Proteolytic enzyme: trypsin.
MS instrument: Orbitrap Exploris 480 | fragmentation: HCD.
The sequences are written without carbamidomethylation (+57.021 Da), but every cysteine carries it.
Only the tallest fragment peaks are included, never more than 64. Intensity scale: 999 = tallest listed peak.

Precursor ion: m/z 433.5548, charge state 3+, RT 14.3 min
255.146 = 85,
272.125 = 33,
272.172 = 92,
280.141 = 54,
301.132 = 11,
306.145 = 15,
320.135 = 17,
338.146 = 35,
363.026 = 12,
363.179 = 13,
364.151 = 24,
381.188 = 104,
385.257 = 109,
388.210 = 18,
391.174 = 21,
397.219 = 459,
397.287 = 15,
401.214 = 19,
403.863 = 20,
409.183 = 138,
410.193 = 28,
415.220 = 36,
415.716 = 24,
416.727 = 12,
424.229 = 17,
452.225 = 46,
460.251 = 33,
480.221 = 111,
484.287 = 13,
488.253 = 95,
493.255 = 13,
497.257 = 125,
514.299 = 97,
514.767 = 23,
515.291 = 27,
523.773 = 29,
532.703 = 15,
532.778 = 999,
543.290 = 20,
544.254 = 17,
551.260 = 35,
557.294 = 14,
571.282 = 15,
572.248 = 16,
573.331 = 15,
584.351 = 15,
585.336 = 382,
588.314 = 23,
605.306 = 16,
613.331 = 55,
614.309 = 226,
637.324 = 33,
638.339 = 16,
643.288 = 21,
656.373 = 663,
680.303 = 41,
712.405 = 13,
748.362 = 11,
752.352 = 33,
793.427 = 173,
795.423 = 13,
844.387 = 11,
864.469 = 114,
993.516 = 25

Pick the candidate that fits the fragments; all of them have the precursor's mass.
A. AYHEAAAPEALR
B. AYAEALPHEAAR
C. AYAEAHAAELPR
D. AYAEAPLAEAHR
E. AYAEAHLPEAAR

Answer C: AYAEAHAAELPR.

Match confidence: 99%
What each peak is: y10++ (532.778), y6+ (656.373), y7++ (397.219), y5+ (585.336), y11++ (614.309), y7+ (793.427), internal AEAH (409.183), y9++ (497.257), y8+ (864.469), y3+ (385.257), y4+ (514.299), y9-H2O++ (488.253), y2+ (272.172), y2-NH3+ (255.146), internal AHA (280.141), internal EAH (338.146), internal AEA (272.125), y10-H2O++ (523.773), y9+ (993.516), internal YAE (364.151), b6+ (643.288), y7-H2O++ (388.210), internal EAH-H2O (320.135), y8-NH3++ (424.229), y11-H2O++ (605.306), b3+ (306.145)